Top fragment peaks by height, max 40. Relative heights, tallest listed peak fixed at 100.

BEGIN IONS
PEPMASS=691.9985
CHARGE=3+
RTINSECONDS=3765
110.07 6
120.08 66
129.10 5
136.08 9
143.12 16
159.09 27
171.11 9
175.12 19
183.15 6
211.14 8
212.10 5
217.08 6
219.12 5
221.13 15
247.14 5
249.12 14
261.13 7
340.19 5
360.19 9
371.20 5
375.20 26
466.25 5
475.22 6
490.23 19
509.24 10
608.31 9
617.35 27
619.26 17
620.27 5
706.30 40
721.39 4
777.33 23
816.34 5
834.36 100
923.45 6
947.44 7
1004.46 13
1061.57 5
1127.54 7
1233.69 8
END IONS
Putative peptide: TFIM[+15.9949]VLDSFGIGASEDAER
Chance of being right: 0.99
Explained intensity: 77%
Bond coverage: 14 of 18
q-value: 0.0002
Measured neutral mass: 2072.974 Da
What each peak is: 175.12 y1 | 375.20 y3 | 490.23 y4 | 619.26 y5 | 706.30 y6 | 777.33 y7 | 834.36 y8 | 947.44 y9 | 1004.46 y10 | 249.12 b2 | 509.24 b4 | 608.31 b5 | 721.39 b6 | 923.45 b8 | 1127.54 b10 | 816.34 y8-H2O | 221.13 a2 | 143.12 int. GI-CO | 171.11 int. GI | 217.08 int. SE | 261.13 int. IM[+15.9949] | 360.19 int. IM[+15.9949]V | 475.22 int. M[+15.9949]VLD | 120.08 immonium F

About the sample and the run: Enzyme used for proteolysis: trypsin. The mass spectrometer used was Q Exactive, with HCD as the fragmentation method.